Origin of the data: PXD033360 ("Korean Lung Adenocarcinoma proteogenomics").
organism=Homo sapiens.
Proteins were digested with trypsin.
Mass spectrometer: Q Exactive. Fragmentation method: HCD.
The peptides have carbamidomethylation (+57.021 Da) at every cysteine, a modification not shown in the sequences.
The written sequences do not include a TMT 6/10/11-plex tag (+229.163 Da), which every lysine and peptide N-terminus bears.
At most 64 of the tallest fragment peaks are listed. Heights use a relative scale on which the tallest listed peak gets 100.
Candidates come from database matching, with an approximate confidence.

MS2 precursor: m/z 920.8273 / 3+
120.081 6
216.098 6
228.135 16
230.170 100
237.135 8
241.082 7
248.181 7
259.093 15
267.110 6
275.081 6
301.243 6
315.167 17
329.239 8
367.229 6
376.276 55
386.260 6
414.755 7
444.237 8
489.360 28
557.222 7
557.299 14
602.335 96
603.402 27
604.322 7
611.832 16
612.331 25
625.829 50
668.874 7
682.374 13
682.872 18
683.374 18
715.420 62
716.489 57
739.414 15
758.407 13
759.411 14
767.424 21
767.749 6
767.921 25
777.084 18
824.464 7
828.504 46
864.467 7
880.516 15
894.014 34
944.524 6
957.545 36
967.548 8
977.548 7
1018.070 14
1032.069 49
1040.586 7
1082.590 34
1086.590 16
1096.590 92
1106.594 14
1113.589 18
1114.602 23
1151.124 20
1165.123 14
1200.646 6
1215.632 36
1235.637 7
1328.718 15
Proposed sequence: VGTDLLEEEITKFEEHVQSV (0.99)
Modified residues: only the fixed ones
Theoretical neutral mass: 2759.4635 Da
Precursor error: -1.2 ppm
Explained intensity: 47%
Backbone bonds with an ion: 14 of 19
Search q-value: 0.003
Organism: Homo sapiens
Observed mass: 2759.460 Da
Annotated peaks:
120.081 6 imm F
216.098 6 ?
228.135 16 ?
230.170 100 tag ion
237.135 8 ?
241.082 7 ?
248.181 7 ?
259.093 15 ?
267.110 6 ?
275.081 6 ?
301.243 6 a1
315.167 17 y3-18
329.239 8 b1
367.229 6 ?
376.276 55 ?
386.260 6 b2
414.755 7 ?
444.237 8 ?
489.360 28 ?
557.222 7 ?
557.299 14 ?
602.335 96 b4
603.402 27 ?
604.322 7 ?
611.832 16 ?
612.331 25 ?
625.829 50 ?
668.874 7 ?
682.374 13 ?
682.872 18 ?
683.374 18 ?
715.420 62 b5
716.489 57 ?
739.414 15 ?
758.407 13 ?
759.411 14 ?
767.424 21 ?
767.749 6 ?
767.921 25 ?
777.084 18 ?
824.464 7 ?
828.504 46 b6
864.467 7 ?
880.516 15 ?
894.014 34 b12(2+)
944.524 6 ?
957.545 36 b7
967.548 8 b13(2+)
977.548 7 ?
1018.070 14 ?
1032.069 49 b14(2+)
1040.586 7 ?
1082.590 34 ?
1086.590 16 b8
1096.590 92 b15(2+)
1106.594 14 ?
1113.589 18 ?
1114.602 23 ?
1151.124 20 ?
1165.123 14 b16(2+)
1200.646 6 ?
1215.632 36 b9
1235.637 7 ?
1328.718 15 b10